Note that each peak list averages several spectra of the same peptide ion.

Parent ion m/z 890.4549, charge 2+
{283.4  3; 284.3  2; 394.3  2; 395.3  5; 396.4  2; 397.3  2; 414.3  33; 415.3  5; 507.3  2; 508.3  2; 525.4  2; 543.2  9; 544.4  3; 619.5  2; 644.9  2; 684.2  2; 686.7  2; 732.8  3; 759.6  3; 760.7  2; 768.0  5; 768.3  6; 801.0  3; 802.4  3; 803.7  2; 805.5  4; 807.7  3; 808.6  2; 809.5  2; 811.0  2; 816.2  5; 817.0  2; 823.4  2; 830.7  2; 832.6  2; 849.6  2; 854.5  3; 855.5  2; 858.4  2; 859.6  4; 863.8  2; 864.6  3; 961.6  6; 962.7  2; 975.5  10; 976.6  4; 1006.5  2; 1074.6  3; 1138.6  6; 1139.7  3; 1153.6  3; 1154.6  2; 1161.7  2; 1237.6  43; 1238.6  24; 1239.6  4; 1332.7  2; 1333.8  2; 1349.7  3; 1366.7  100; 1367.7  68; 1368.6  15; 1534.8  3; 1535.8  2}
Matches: {"GGVFSGNSLRYVEPANL": 0.99}
Formula: C79H122N22O25 | Share of listed intensity explained: 73% | Cleavages seen: 7 of 16
Interpreted peaks:
- 414.3: y4
- 415.3: y4 isotope
- 543.2: y5
- 802.4: b9-NH3
- 805.5: y7
- 961.6: y8
- 962.7: y8 isotope
- 975.5: b10
- 976.6: b10 isotope
- 1074.6: y9
- 1138.6: b11
- 1139.7: b11 isotope
- 1237.6: b12
- 1238.6: b12 isotope
- 1349.7: b13-NH3
- 1366.7: b13
- 1367.7: b13 isotope
- 1534.8: b15
- 1535.8: b15 isotope

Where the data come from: The sample derives from Schizosaccharomyces pombe. Ions fragmented via CID. The fragment scans are low resolution (about ±0.5 m/z).